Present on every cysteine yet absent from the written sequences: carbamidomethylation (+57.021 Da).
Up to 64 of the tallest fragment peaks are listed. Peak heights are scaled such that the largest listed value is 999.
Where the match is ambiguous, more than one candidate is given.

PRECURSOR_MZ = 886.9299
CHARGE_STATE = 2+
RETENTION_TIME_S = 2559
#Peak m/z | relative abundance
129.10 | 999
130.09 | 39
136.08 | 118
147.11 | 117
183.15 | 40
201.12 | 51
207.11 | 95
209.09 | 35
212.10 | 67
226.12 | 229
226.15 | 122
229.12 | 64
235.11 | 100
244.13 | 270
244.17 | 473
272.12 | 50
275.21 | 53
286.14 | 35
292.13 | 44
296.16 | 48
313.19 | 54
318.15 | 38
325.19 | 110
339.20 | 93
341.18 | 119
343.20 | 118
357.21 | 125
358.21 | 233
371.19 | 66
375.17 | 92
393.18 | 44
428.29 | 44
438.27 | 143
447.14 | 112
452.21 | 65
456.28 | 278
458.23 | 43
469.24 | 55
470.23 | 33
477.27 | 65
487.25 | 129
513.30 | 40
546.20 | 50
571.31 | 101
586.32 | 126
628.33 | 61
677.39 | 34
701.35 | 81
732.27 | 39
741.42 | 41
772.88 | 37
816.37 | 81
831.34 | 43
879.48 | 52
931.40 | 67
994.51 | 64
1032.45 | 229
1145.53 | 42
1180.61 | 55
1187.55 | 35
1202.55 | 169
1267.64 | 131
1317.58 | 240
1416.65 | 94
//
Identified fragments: 129.10 is y1-H2O; 130.09 is y1-NH3; 147.11 is y1; 201.12 is a2; 212.10 is int(NP); 226.15 is y2-H2O; 229.12 is b2; 244.13 is int(DK); 244.17 is y2; 272.12 is int(VDG); 286.14 is int(DGI); 339.20 is b3-H2O; 341.18 is y3-NH3; 343.20 is int(DKV); 357.21 is b3; 358.21 is y3; 428.29 is a4; 438.27 is b4-H2O; 447.14 is int(TDDD); 456.28 is b4; 458.23 is int(DKVD); 469.24 is y4-H2O; 470.23 is y4-NH3; 487.25 is y4; 571.31 is b5; 586.32 is y5; 628.33 is b6; 701.35 is y6; 741.42 is b7; 772.88 is y14²⁺; 816.37 is y7; 931.40 is y8; 1032.45 is y9; 1145.53 is y10; 1187.55 is b11; 1202.55 is y11; 1317.58 is y12; 1416.65 is y13
Plausible peptides:
- IDKVDGITDDDVENPK, probability 99%
Modifications: none
Intensity explained: 74%
Backbone bonds with an ion: 14 of 15
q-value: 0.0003
Source protein: Cytoplasmic filament protein A (cfpA, Q73PF7)
Location: 273-288
Taxon: Treponema denticola
Looks chimeric with: YAGTISSVDTTSISDKK, charge 2, m/z 886.95; its peaks: 235.11 is b2; 275.21 is y2; 292.13 is b3; 393.18 is b4; 477.27 is y4; 677.39 is y6; 879.48 is y8; 994.51 is y9; 1180.61 is y11; 1267.64 is y12

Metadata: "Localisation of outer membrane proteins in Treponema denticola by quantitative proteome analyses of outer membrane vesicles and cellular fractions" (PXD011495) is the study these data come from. Sampled organism(s): Treponema denticola ATCC 35405. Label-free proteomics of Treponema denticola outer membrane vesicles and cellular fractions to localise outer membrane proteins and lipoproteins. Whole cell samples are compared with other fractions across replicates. The sample: strain: ATCC 35405. The proteins were cleaved with trypsin. MS2 spectra: HCD, acquired on Q Exactive.